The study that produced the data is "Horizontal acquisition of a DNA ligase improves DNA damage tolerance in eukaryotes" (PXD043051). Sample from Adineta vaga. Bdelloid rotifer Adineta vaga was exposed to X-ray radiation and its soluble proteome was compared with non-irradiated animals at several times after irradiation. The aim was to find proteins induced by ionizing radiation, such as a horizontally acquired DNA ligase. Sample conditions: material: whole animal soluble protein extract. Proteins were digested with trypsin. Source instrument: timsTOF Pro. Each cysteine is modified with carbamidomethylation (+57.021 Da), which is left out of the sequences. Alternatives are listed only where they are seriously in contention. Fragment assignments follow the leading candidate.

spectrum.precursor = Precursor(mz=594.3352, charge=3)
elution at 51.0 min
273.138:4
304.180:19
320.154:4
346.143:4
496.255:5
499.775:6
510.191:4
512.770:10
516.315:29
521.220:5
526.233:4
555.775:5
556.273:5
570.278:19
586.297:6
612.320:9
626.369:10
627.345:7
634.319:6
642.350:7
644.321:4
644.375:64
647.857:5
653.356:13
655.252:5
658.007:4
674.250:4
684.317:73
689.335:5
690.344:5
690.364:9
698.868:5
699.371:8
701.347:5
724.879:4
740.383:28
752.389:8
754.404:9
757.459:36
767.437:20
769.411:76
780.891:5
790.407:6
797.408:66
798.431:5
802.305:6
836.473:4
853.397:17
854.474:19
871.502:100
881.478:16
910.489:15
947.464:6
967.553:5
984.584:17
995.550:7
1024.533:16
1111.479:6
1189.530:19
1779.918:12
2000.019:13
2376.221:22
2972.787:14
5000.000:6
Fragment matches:
516.32 y4
644.38 y5 +Q
757.46 y6 +I
871.50 y7 +N
984.58 y8 +I
304.18 b2 +FR
570.28 b4 +HE
684.32 b5 +N
797.41 b6 +I
910.49 b7 +I
1024.53 b8 +N
512.77 b8^2
626.37 y5-H2O
627.35 y5-NH3
854.47 y7-NH3
967.55 y8-NH3
769.41 a6
Best candidate: FRHENIINIQEVIR (confidence 99%)
Modified residues: none
Chemical formula: C79H129N25O22
Error: +5.3 ppm
Bond coverage: 8 of 13
Measured neutral mass: 1779.984 Da
Residues whose order the peaks leave open: F1-R2, H3-E4, E11-R14